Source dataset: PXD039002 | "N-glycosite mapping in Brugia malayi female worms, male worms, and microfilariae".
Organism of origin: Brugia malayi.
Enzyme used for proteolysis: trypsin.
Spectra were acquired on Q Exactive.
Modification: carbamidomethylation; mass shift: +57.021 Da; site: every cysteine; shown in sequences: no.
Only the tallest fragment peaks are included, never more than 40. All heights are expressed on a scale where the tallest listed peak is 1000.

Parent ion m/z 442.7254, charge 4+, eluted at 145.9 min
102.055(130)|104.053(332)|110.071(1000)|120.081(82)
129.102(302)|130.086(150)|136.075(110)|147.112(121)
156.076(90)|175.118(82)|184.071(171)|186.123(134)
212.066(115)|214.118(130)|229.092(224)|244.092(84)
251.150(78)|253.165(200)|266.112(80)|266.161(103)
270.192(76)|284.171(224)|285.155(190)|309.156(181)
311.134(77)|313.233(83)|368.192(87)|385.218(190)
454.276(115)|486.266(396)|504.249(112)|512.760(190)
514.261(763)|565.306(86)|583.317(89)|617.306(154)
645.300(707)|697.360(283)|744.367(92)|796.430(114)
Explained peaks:
ion	m/z
y1 +K	147.112
y2 +H	284.171
y4 +GL	454.276
y5 +E	583.317
y6 +N	697.360
y7 +V	796.430
y9++ +NN	512.760
b2 +LR	270.192
b3 +D	385.218
b4 +E	514.261
b5 +M	645.300
b6 +V	744.367
y1-H2O	129.102
y1-NH3	130.086
y2-H2O	266.161
y5-H2O	565.306
y9-NH3++	504.249
b2-NH3	253.165
b3-NH3	368.192
a4	486.266
a5	617.306
VN-CO internal	186.123
VN internal	214.118
NN internal	229.092
NE internal	244.092
LH internal	251.150
imm(E)	102.055
imm(M)	104.053
imm(H)	110.071
Rank 1: LRDEMVNNVNEGLHK
Posterior probability: 99%
Not ruled out: none in contention
Formula: C73H122N24O25S; Theoretical neutral mass: 1766.8734 Da; Precursor mass error: -0.5 ppm; Bond coverage: 11 of 14